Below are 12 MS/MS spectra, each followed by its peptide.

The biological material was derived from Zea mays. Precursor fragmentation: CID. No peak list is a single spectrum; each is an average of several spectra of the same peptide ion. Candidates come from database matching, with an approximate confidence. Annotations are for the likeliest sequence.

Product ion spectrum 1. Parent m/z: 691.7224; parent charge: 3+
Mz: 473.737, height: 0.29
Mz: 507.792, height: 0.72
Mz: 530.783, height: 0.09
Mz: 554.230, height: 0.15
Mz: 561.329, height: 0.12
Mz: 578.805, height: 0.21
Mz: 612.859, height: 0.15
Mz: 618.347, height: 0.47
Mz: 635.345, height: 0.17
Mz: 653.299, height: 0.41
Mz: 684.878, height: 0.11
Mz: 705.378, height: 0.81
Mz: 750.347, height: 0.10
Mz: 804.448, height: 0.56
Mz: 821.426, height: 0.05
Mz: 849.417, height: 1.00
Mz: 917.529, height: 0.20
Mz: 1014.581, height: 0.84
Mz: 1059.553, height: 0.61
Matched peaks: 561.329 -> y5, 618.347 -> y6 +G, 705.378 -> y7 +S, 804.448 -> y8 +V, 917.529 -> y9 +L, 1014.581 -> y10 +P, 507.792 -> y10++, 612.859 -> y12++ +PL, 554.230 -> b5, 653.299 -> b6 +V, 750.347 -> b7 +P, 849.417 -> b8 +V, 473.737 -> b9++ +P, 1059.553 -> b10 +L, 578.805 -> b11++ +P, 635.345 -> b12++ +L, 684.878 -> b13++ +V, 821.426 -> a8
Candidate peptides:
1. GEMHVVPVPLPLVSGLSSVR [99%]
Bonds covered: 11 of 19

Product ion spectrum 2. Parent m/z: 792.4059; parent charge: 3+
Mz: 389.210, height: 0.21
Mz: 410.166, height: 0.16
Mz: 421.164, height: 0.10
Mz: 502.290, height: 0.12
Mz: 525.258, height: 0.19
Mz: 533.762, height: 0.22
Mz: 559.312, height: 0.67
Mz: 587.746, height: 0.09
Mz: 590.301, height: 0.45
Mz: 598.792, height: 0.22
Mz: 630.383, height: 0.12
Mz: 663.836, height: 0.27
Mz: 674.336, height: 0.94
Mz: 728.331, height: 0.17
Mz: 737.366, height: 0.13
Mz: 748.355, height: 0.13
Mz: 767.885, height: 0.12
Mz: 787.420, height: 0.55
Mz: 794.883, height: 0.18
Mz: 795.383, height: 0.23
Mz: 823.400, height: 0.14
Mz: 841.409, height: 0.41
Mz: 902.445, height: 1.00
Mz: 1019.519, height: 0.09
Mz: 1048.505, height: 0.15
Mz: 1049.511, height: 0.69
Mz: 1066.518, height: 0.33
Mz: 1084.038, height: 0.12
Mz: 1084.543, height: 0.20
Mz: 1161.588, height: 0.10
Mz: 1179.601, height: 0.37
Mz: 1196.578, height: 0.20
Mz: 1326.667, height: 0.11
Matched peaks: 389.210 -> y3 +VDR, 502.290 -> y4 +I, 559.312 -> y5 +G, 674.336 -> y6 +D, 787.420 -> y7 +L, 902.445 -> y8 +D, 1049.511 -> y9 +F, 525.258 -> y9++, 1196.578 -> y10 +F, 598.792 -> y10++, 767.885 -> y14++, 421.164 -> b3 +EYQ, 728.331 -> b6 +VAH, 841.409 -> b7 +I, 1066.518 -> b10 +PGA, 533.762 -> b10++, 1179.601 -> b11 +L, 590.301 -> b11++, 1326.667 -> b12 +F, 663.836 -> b12++, 737.366 -> b13++ +F, 794.883 -> b14++ +D, 823.400 -> b7-H2O, 1048.505 -> b10-H2O, 1161.588 -> b11-H2O, 410.166 -> FFD internal, 795.383 -> b14++ 13C
Candidate peptides:
1. EYQVAHIPGALFFDLDGIVDR [99%]
Bonds covered: 12 of 20

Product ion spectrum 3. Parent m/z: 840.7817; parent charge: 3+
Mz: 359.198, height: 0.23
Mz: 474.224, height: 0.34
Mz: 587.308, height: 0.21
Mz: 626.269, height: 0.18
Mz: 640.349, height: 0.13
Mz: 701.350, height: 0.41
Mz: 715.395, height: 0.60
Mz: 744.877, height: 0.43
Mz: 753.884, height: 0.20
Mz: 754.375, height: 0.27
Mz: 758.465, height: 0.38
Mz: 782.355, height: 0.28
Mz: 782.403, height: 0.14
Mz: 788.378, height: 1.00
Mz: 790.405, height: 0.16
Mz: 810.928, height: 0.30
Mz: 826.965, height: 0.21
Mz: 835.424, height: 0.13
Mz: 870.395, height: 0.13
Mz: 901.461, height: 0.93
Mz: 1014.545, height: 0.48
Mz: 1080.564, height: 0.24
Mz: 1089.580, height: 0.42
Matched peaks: 359.198 -> y3 +PSR, 474.224 -> y4 +D, 587.308 -> y5 +L, 701.350 -> y6 +N, 788.378 -> y7 +S, 901.461 -> y8 +I, 1014.545 -> y9 +L, 1089.580 -> y22++, 626.269 -> b6, 782.355 -> b8 +GV, 1080.564 -> y22-H2O++
Candidate peptides:
1. ENVPGEGVSPGVLGTLLISNLDPSR [90%]
Bonds covered: 10 of 24

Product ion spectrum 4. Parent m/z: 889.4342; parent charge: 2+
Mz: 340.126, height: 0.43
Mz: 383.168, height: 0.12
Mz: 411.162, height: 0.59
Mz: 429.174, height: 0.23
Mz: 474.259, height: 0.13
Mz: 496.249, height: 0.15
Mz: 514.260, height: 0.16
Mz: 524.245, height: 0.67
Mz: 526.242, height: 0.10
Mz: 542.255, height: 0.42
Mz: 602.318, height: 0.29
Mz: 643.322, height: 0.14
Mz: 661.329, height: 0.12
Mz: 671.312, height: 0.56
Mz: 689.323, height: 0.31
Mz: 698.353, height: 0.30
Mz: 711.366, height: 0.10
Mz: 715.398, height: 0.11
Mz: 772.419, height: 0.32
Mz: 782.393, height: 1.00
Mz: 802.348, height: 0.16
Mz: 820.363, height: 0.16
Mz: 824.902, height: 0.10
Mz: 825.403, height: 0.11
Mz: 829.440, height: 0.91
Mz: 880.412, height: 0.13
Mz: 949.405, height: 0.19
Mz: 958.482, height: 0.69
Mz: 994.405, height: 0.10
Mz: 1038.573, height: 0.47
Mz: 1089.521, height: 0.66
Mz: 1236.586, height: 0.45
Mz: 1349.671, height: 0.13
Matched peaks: 474.259 -> y4, 602.318 -> y5 +Q, 715.398 -> y6 +I, 772.419 -> y7 +G, 829.440 -> y8 +G, 958.482 -> y9 +E, 1089.521 -> y10 +M, 1236.586 -> y11 +F, 1349.671 -> y12 +L, 824.902 -> y15++ +PMA, 429.174 -> b4, 542.255 -> b5 +L, 689.323 -> b6 +F, 820.363 -> b7 +M, 949.405 -> b8 +E, 340.126 -> b3-H2O, 411.162 -> b4-H2O, 524.245 -> b5-H2O, 671.312 -> b6-H2O, 802.348 -> b7-H2O, 514.260 -> a5, 661.329 -> a6, 880.412 -> precursor-H2O++, 825.403 -> y15++ 13C
Candidate peptides:
1. EPMALFMEGGIQDLAR [99%]
Bonds covered: 10 of 15
Protein match: Ferredoxin--nitrite reductase, chloroplastic (NIR, P17847)

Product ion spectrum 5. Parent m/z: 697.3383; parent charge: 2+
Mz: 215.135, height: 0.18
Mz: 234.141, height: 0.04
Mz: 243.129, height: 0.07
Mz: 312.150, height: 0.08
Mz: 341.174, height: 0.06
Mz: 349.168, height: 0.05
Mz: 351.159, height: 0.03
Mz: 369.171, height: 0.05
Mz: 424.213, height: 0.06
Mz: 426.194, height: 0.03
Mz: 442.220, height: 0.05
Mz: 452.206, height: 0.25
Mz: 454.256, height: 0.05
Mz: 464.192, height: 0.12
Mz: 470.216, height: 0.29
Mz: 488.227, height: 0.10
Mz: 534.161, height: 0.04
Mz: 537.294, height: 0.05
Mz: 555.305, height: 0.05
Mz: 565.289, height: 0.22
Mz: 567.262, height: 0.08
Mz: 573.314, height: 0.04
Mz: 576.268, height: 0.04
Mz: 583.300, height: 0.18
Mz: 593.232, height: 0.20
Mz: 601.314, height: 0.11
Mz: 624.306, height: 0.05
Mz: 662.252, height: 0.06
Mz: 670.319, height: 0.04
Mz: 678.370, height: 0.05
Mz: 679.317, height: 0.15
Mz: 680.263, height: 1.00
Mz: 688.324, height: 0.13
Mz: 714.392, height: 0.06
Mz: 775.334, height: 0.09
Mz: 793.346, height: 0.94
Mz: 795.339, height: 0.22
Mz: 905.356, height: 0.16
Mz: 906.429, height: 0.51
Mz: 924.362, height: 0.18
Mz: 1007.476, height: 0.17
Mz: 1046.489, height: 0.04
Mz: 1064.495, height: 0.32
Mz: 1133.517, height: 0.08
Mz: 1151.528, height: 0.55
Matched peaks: 234.141 -> y2 +SK, 349.168 -> y3 +D, 464.192 -> y4 +D, 593.232 -> y5 +E, 680.263 -> y6 +S, 793.346 -> y7 +L, 906.429 -> y8 +L, 1007.476 -> y9 +T, 1064.495 -> y10 +G, 1151.528 -> y11 +S, 576.268 -> y11++, 243.129 -> b2 +EL, 488.227 -> b5 +SGT, 601.314 -> b6 +L, 714.392 -> b7 +L, 662.252 -> y6-H2O, 775.334 -> y7-H2O, 1046.489 -> y10-H2O, 1133.517 -> y11-H2O, 567.262 -> y11-H2O++, 312.150 -> b3-H2O, 369.171 -> b4-H2O, 470.216 -> b5-H2O, 583.300 -> b6-H2O, 215.135 -> a2, 573.314 -> a6, 688.324 -> precursor-H2O++
Candidate peptides:
1. ELSGTLLSEDDSK [99%]
Bonds covered: 10 of 12

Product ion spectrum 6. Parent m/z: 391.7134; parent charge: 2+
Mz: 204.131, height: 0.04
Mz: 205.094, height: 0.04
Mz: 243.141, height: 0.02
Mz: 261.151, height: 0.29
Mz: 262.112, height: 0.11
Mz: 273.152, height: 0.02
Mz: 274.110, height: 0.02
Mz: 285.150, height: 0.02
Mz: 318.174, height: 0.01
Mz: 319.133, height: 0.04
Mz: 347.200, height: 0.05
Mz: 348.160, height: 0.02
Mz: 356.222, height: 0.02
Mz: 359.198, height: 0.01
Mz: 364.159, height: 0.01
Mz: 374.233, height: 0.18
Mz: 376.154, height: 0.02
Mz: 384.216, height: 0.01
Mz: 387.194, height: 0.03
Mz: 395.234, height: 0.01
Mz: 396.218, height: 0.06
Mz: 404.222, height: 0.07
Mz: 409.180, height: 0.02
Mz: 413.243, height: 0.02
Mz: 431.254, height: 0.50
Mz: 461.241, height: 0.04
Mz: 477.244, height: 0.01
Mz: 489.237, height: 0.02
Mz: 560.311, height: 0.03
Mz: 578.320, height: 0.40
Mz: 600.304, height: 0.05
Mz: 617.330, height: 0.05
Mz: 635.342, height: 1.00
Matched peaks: 204.131 -> y2 +GK, 261.151 -> y3 +G, 374.233 -> y4 +L, 431.254 -> y5 +G, 578.320 -> y6 +F, 635.342 -> y7 +G, 318.174 -> y7++, 205.094 -> b2 +FG, 409.180 -> b4 +FG, 243.141 -> y3-H2O, 356.222 -> y4-H2O, 262.112 -> GFG internal, 285.150 -> GLGG internal
Candidate peptides:
1. FGFGLGGK [99%]
Bonds covered: 6 of 7

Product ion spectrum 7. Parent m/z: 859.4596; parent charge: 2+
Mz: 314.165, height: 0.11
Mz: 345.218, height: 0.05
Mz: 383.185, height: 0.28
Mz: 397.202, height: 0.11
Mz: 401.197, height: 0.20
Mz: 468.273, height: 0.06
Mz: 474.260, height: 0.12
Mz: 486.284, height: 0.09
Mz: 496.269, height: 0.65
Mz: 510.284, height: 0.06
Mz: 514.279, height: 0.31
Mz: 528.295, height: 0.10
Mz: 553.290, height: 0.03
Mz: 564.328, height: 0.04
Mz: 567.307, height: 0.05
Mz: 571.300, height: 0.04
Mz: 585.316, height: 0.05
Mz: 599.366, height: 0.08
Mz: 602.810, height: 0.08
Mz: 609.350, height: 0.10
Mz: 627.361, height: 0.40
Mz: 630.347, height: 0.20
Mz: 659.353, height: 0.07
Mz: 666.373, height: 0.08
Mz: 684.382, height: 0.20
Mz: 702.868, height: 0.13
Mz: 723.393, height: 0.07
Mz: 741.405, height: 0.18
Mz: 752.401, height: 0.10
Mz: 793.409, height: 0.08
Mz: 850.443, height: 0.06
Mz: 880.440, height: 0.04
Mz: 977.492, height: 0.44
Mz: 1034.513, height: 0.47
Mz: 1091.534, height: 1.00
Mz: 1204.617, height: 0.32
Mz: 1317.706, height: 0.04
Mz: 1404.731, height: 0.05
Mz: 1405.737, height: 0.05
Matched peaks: 345.218 -> y3 +LGR, 474.260 -> y4 +E, 630.347 -> y6 +GV, 793.409 -> y7 +Y, 880.440 -> y8 +S, 977.492 -> y9 +P, 1034.513 -> y10 +G, 1091.534 -> y11 +G, 1204.617 -> y12 +L, 602.810 -> y12++, 1317.706 -> y13 +L, 659.353 -> y13++, 1404.731 -> y14 +S, 702.868 -> y14++, 752.401 -> y15++ +V, 314.165 -> b3 +DVV, 401.197 -> b4 +S, 514.279 -> b5 +L, 627.361 -> b6 +L, 684.382 -> b7 +G, 741.405 -> b8 +G, 383.185 -> b4-H2O, 496.269 -> b5-H2O, 609.350 -> b6-H2O, 666.373 -> b7-H2O, 723.393 -> b8-H2O, 486.284 -> a5, 599.366 -> a6, 850.443 -> precursor-H2O++, 1405.737 -> y14 13C
Candidate peptides:
1. DVVSLLGGPSYGVELGR [99%]
Bonds covered: 12 of 16

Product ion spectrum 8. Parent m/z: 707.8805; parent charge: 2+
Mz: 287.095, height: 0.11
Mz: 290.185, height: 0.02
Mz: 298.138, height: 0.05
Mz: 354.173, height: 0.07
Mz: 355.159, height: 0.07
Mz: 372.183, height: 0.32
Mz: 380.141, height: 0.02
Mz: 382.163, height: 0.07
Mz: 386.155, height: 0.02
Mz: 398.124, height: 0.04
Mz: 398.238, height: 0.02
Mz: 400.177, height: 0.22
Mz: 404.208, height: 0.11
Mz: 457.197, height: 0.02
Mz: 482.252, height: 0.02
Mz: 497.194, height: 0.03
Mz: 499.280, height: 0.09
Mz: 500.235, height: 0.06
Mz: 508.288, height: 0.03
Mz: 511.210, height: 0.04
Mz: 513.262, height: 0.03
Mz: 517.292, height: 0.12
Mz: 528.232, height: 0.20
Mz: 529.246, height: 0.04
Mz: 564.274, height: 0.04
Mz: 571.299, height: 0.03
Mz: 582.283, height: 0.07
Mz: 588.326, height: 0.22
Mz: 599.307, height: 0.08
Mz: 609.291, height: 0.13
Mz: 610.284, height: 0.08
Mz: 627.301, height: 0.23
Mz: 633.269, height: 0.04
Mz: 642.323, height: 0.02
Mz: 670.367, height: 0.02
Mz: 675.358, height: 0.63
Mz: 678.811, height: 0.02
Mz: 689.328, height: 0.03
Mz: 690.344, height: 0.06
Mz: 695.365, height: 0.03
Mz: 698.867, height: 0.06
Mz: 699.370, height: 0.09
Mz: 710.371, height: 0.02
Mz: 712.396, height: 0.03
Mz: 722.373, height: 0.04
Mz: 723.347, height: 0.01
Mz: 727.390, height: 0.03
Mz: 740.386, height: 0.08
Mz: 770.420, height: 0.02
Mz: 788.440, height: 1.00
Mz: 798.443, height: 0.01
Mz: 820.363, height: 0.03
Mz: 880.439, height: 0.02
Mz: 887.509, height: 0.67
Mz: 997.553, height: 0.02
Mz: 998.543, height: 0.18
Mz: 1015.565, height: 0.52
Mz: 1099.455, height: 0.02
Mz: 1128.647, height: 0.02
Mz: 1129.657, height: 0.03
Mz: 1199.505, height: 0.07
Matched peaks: 404.208 -> y4, 517.292 -> y5 +L, 588.326 -> y6 +A, 675.358 -> y7 +S, 788.440 -> y8 +L, 887.509 -> y9 +V, 1015.565 -> y10 +Q, 508.288 -> y10++, 1128.647 -> y11 +L, 287.095 -> b4, 400.177 -> b5 +L, 528.232 -> b6 +Q, 627.301 -> b7 +V, 740.386 -> b8 +L, 499.280 -> y5-H2O, 571.299 -> y6-NH3, 997.553 -> y10-H2O, 998.543 -> y10-NH3, 382.163 -> b5-H2O, 511.210 -> b6-NH3, 609.291 -> b7-H2O, 722.373 -> b8-H2O, 880.439 -> b10-H2O, 372.183 -> a5, 500.235 -> a6, 599.307 -> a7, 712.396 -> a8, 698.867 -> precursor-H2O++, 398.238 -> GLQV internal, 610.284 -> b7-H2O 13C, 699.370 -> precursor-H2O++ 13C, 1129.657 -> y11 13C
Candidate peptides:
1. GGDGLQVLSALDAAK [99%]
Bonds covered: 8 of 14

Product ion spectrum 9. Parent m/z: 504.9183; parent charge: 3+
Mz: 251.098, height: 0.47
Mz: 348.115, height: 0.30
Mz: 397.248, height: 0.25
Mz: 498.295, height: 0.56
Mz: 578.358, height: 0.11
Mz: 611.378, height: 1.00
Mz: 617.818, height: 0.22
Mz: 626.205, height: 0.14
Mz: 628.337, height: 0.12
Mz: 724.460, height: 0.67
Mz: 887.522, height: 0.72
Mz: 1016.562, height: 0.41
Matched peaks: 397.248 -> y3 +HLK, 498.295 -> y4 +T, 611.378 -> y5 +L, 724.460 -> y6 +I, 887.522 -> y7 +Y, 1016.562 -> y8 +E, 617.818 -> y10++ +SM, 626.205 -> b5, 348.115 -> b3-H2O, 251.098 -> a2
Candidate peptides:
1. DYSMEYILTHLK [99%]
Bonds covered: 7 of 11

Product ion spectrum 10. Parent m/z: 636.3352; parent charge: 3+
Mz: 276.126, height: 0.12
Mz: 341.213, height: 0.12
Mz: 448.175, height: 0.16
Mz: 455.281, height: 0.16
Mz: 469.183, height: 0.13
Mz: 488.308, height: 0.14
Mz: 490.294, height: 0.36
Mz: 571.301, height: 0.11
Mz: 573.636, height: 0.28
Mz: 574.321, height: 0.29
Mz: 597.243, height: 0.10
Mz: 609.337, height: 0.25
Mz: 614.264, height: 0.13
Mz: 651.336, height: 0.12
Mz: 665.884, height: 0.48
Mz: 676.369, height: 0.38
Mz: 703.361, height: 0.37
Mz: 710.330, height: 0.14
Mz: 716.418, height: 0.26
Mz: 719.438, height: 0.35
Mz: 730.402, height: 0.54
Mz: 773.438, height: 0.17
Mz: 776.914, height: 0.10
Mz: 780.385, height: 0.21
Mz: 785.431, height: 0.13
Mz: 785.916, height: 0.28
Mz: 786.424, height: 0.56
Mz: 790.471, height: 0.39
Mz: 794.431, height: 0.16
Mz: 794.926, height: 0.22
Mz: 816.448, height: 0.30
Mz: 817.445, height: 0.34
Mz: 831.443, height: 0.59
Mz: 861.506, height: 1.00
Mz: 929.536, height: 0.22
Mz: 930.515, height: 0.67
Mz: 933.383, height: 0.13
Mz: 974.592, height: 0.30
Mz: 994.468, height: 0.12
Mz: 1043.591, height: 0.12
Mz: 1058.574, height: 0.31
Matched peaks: 490.294 -> y4, 719.438 -> y6 +TK, 790.471 -> y7 +A, 861.506 -> y8 +A, 974.592 -> y9 +I, 609.337 -> y11++ +DQ, 665.884 -> y12++ +L, 730.402 -> y13++ +E, 794.431 -> y14++ +Q, 448.175 -> b4, 933.383 -> b8, 773.438 -> y7-NH3, 785.431 -> y14-H2O++, 785.916 -> y14-NH3++, 276.126 -> FQ internal, 794.926 -> y14++ 13C
Candidate peptides:
1. GDFQELDQIAATKPFVK [99%]
Bonds covered: 9 of 16

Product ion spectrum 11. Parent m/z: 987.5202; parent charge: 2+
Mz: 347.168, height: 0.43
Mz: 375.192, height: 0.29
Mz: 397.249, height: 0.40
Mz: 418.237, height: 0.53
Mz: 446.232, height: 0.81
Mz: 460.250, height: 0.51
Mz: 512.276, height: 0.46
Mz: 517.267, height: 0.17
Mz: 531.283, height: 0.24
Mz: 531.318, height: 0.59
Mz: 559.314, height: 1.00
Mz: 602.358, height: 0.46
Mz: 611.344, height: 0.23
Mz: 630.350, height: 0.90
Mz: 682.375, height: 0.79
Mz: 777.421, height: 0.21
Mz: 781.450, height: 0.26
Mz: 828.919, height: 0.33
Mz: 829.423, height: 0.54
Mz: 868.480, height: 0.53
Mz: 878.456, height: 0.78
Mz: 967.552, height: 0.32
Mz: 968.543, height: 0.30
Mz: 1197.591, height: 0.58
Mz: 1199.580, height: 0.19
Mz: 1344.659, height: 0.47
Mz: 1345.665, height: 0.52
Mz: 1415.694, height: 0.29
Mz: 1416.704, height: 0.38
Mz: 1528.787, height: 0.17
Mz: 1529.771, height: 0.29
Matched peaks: 397.249 -> y3 +HLK, 512.276 -> y4 +D, 611.344 -> y5 +V, 682.375 -> y6 +A, 781.450 -> y7 +V, 868.480 -> y8 +S, 967.552 -> y9 +V, 1197.591 -> y11 +DD, 1344.659 -> y12 +F, 1415.694 -> y13 +A, 1528.787 -> y14 +L, 828.919 -> y16++ +GA, 878.456 -> y17++ +V, 375.192 -> b4, 446.232 -> b5 +A, 559.314 -> b6 +L, 630.350 -> b7 +A, 777.421 -> b8 +F, 1345.665 -> b14-H2O, 418.237 -> a5, 531.318 -> a6, 602.358 -> a7, 829.423 -> y16++ 13C, 968.543 -> y9 13C, 1416.704 -> y13 13C, 1529.771 -> y14 13C
Candidate peptides:
1. FAVGALAFDDVSVAVDHLK [99%]
Bonds covered: 14 of 18

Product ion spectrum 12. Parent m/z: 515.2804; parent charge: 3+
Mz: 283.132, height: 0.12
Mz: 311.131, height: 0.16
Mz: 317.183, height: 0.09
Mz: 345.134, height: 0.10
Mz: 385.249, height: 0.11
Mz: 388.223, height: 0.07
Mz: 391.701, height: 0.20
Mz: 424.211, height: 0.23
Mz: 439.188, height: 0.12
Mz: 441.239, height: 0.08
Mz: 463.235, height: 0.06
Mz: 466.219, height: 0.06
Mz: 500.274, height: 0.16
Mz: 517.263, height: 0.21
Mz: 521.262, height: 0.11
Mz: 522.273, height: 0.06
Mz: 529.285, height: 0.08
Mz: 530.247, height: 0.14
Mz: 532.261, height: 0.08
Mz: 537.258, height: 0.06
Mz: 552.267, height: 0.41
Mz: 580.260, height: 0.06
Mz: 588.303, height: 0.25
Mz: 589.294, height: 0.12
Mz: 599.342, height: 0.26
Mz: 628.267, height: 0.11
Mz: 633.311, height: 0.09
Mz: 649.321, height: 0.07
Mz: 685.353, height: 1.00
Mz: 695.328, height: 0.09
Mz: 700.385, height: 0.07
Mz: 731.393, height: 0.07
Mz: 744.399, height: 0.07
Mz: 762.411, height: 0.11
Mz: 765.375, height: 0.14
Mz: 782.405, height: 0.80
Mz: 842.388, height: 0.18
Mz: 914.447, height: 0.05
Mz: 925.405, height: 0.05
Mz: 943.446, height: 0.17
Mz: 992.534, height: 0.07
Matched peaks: 317.183 -> y3 +AAR, 388.223 -> y4 +A, 517.263 -> y5 +E, 588.303 -> y6 +A, 685.353 -> y7 +P, 782.405 -> y8 +P, 391.701 -> y8++, 992.534 -> y10 +PL, 311.131 -> b2 +FY, 424.211 -> b3 +L, 552.267 -> b4 +Q, 649.321 -> b5 +P, 762.411 -> b6 +L, 765.375 -> y8-NH3, 744.399 -> b6-H2O, 283.132 -> a2, 466.219 -> PPAEA internal, 537.258 -> PPAEAA internal
Candidate peptides:
1. FYLQPLPPAEAAAR [99%]
Bonds covered: 10 of 13
Protein match: Oxygen-evolving enhancer protein 3-1, chloroplastic (PSBQ1, Q41048)